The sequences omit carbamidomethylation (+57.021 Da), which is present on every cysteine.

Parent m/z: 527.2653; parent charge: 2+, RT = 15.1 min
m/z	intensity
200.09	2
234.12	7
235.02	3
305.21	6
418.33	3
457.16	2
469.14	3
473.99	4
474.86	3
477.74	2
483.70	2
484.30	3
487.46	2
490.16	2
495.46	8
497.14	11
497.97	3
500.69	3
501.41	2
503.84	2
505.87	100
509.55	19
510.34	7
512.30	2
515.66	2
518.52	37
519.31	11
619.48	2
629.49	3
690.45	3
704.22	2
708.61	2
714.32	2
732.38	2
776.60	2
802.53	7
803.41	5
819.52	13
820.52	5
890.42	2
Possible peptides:
1. SM(ox)EK(carb)TIASK: 85%
PTMs: oxidation on M2 and carbamylation on K4
Chemical formula: C42H76N12O17S
Bond coverage: 6 of 8
Species: Bacillus subtilis
Observed mass: 1052.516 Da
Stretches of unproven order: S1-M2, S8-K9
Ions assigned:
mz,ion
234.12,y2
305.21,y3
418.33,y4
501.41,y5-H2O
518.52,parent-H2O^2+
519.31,y5
690.45,y6
732.38,b6-NH3
819.52,y7
890.42,b8-NH3

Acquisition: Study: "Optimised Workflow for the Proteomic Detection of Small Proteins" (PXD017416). Organism(s): Bacillus subtilis subsp. subtilis str. 168. Sample details: strain: 168 trp+; material: cells; extract: Lys-C digest; method: LTQ Orbitrap Elite, CID. The technique used to fragment the peptides was CID. Fragments were measured at unit resolution, so match them within 0.5 m/z.